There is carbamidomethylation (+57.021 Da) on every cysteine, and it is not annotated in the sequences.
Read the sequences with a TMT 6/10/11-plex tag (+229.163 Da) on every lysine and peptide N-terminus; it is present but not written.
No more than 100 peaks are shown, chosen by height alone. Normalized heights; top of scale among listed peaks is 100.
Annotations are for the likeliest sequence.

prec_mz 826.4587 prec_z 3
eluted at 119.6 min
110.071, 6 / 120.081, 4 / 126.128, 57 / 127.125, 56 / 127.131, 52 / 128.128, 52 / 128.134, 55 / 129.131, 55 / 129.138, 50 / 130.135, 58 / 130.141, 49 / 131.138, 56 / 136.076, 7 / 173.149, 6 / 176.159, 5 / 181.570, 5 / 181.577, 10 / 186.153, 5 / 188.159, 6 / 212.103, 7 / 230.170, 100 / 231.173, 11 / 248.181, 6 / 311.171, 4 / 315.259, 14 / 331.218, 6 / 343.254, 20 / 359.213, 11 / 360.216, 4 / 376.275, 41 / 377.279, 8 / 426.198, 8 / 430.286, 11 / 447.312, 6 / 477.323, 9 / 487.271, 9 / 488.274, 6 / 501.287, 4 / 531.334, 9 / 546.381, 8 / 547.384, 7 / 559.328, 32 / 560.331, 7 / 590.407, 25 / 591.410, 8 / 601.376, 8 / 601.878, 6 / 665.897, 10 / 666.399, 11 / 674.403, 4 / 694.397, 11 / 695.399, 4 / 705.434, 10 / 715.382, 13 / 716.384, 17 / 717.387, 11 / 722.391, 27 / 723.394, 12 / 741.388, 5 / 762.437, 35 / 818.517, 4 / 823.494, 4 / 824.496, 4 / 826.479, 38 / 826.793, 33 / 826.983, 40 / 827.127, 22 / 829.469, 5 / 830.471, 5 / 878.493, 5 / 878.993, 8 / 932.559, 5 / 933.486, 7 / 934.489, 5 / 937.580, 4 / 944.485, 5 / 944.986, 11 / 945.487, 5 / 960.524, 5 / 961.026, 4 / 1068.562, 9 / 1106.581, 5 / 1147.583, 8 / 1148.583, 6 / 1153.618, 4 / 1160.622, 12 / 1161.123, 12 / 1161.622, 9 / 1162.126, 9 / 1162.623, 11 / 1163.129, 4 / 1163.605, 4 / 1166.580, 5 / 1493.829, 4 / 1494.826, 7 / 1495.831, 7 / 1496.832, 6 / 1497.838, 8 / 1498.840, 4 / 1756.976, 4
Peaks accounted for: y1 376.275; y2 477.323; y3 590.407; y4 705.434; y5 818.517; y6 932.559; y8^2 601.376; y9^2 665.897; y13^2 878.493; b1 343.254; b2 430.286; b3 559.328; b4 722.391; b6 933.486; b8 1147.583; b14^2 944.485; a1 315.259; a3 531.334; a4 694.397; PNV internal 311.171; PNVD internal 426.198; Y immonium 136.076; whole tag 230.170; tag reporter 126.128; tag reporter 127.125; tag reporter 127.131; tag reporter 128.128; tag reporter 128.134; tag reporter 129.131; tag reporter 129.138; tag reporter 130.135; tag reporter 130.141; tag reporter 131.138; whole tag 13C 231.173; y1 13C 377.279; b3 13C 560.331; y3 13C 591.410; y8^2 13C 601.878; y9^2 13C 666.399; a4 13C 695.399; b4 13C 723.394; y13^2 13C 878.993; b6 13C 934.489; b8 13C 1148.583
Peptide matches:
  LSEYPNVDELRNLDLTK | 99%
Formula: C104[13C]8H183N25[15N]2O35
Calculated monoisotopic mass: 2476.3579 Da
Error: -1.5 ppm
Share of listed intensity explained: 66%
Backbone bonds with an ion: 13 of 16
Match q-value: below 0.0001
Protein: Rho guanine nucleotide exchange factor 12 (Arhgef12, Q8R4H2)
Protein's organism: Mus musculus
Neutral mass: 2476.354 Da
Residues the ladder does not order: P5-N6, V7-D8, L10-R11

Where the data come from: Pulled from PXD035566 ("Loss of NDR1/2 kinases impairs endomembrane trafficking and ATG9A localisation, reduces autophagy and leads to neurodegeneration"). The sample was obtained from Mus musculus. Conditions of this sample: strain: C57BL/6J background; material: hippocampus; time: postnatal day 20; extract: total proteome (phospho-enrichment flow-through), high-pH reversed-phase fraction; tmt mix: 5 control and 5 Ndr1/2 double knockout hippocampi; fraction: high-pH fraction 4. Proteins were digested with trypsin. The measurements used Orbitrap Eclipse as the mass spectrometer and HCD for fragmentation.